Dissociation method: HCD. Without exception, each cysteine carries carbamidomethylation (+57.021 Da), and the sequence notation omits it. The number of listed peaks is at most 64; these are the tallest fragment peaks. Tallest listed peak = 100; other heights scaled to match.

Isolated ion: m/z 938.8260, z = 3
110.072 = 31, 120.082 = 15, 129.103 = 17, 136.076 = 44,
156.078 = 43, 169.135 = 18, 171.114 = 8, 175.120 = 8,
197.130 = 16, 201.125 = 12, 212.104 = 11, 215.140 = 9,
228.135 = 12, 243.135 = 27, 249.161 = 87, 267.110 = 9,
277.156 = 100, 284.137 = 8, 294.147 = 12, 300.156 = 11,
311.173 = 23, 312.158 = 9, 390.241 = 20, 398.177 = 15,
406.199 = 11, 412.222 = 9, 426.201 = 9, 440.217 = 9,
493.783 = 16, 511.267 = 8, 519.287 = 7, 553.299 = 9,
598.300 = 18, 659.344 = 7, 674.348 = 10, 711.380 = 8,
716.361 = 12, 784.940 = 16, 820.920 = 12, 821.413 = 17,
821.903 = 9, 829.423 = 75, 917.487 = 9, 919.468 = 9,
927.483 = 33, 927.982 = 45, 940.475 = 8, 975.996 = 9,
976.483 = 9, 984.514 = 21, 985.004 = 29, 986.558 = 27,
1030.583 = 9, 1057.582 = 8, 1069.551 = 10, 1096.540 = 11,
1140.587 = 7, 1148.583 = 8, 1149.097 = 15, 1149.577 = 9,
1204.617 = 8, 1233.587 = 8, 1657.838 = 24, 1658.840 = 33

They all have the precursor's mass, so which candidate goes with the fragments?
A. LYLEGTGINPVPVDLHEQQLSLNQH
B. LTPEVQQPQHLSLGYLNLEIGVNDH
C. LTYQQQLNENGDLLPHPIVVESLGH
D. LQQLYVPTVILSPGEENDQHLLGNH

Select A (LYLEGTGINPVPVDLHEQQLSLNQH).

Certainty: near certain
What each peak is: {"110.072": "H immonium", "136.076": "Y immonium", "156.078": "y1", "169.135": "int. PV-CO", "171.114": "int. GI", "197.130": "int. PV", "201.125": "int. LS", "212.104": "int. NP", "215.140": "int. LE-CO", "228.135": "int. IN", "243.135": "int. LE", "249.161": "a2", "267.110": "y2-NH3", "277.156": "b2", "284.137": "y2", "300.156": "int. LEG", "311.173": "int. NPV", "312.158": "int. PVD", "390.241": "b3", "398.177": "y3", "406.199": "int. YLE", "511.267": "y4", "519.287": "b4", "598.300": "y5", "659.344": "b6-H2O", "711.380": "y6", "716.361": "b7-H2O", "820.920": "y14-NH3++", "821.413": "y7-H2O", "829.423": "y14++", "927.483": "y16++", "927.982": "y16++ isotope", "975.996": "y17-NH3++", "984.514": "y17++", "1069.551": "y19++", "1096.540": "y9", "1140.587": "b11-NH3", "1148.583": "y21++", "1204.617": "y22-NH3++", "1233.587": "y10", "1657.838": "y14", "1658.840": "y14 isotope"}